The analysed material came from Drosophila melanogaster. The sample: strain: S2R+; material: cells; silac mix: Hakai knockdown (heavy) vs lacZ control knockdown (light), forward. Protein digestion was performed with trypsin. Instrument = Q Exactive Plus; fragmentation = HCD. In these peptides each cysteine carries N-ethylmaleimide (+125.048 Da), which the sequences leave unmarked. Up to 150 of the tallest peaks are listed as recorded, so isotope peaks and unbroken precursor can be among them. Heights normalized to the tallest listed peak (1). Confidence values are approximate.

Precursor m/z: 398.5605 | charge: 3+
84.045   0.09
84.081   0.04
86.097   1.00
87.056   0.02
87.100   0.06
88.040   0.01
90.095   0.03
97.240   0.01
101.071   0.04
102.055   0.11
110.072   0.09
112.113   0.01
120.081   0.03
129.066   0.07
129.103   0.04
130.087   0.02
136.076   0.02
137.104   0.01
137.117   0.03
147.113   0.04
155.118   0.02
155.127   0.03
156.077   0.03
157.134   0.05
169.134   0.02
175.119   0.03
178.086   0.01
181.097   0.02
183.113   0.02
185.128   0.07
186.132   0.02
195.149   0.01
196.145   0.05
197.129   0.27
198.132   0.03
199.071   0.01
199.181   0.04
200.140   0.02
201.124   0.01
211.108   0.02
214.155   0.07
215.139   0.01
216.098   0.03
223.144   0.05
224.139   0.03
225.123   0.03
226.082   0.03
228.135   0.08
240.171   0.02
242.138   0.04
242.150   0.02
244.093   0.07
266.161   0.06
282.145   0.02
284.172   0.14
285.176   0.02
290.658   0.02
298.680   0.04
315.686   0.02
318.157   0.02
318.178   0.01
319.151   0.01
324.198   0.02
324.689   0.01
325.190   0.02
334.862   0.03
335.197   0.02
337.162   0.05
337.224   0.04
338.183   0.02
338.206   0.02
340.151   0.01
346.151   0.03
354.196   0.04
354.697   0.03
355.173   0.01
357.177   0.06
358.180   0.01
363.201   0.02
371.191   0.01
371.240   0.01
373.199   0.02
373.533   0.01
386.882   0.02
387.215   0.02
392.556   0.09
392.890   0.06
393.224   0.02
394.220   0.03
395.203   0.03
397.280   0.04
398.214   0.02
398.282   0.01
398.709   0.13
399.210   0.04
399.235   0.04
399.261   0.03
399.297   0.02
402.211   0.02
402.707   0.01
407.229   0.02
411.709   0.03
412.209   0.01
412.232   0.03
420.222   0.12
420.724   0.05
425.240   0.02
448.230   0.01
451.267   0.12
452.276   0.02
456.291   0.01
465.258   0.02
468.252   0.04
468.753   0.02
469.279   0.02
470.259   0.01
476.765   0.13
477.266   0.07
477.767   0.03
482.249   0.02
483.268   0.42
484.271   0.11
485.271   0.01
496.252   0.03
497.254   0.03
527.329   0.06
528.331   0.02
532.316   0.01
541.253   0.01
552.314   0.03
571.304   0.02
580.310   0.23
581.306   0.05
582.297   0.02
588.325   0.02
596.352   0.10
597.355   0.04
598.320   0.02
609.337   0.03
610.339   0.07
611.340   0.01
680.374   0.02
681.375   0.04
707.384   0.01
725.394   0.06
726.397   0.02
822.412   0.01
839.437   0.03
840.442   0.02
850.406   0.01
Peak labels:
ion	m/z
y1	147.113
y2	284.172
y3	412.232
y4	483.268
y4(2+)	242.138
y5	596.352
y5(2+)	298.680
y6	725.394
y6(2+)	363.201
y7	839.437
y7(2+)	420.222
y8(2+)	476.765
y8(3+)	318.178
b2	242.150
b4	469.279
b5	598.320
y1-H2O	129.103
y1-NH3	130.087
y2-H2O	266.161
y3-H2O	394.220
y3-NH3	395.203
y4-H2O	465.258
y6-H2O	707.384
y6-H2O(2+)	354.196
y7-NH3	822.412
y7-NH3(2+)	411.709
y8-NH3(2+)	468.252
b2-H2O	224.139
b2-NH3	225.123
b3-H2O	337.224
b3-NH3	338.206
b4-H2O	451.267
b5-H2O	580.310
a1	101.071
a2	214.155
parent-H2O(3+)	392.556
IA-CO internal	157.134
IA internal	185.128
LN-CO internal	200.140
NE-CO internal	216.098
NE-H2O internal	226.082
LN internal	228.135
NE internal	244.093
AQH internal	337.162
LNE internal	357.177
ILNE internal	470.259
immonium E-H2O	84.045
immonium K-NH3	84.081
immonium L/I	86.097
immonium N	87.056
immonium E	102.055
immonium H	110.072
immonium L/I M+1	87.100
IA internal M+1	186.132
y2 M+1	285.176
y6-H2O(2+) M+1	354.697
LNE internal M+1	358.180
parent-H2O(3+) M+1	392.890
parent-H2O(3+) M+2	393.224
y7-NH3(2+) M+1	412.209
y7(2+) M+1	420.724
y8-NH3(2+) M+1	468.753
y8(2+) M+1	477.266
y8(2+) M+2	477.767
y4 M+1	484.271
y4 M+2	485.271
y5 M+1	597.355
y6 M+1	726.397
y7 M+1	840.442
Proposed peptide: QILNEIAQHK
Reliability: secure
Could also be: n/a
PTMs: none | Calculated mass: 1192.6564 Da | Mass error: +2.7 ppm | Share of listed intensity explained: 68% | Protein: Protein peanut (pnut, P40797) | Species: Drosophila melanogaster | Stretches of unproven order: Q1-I2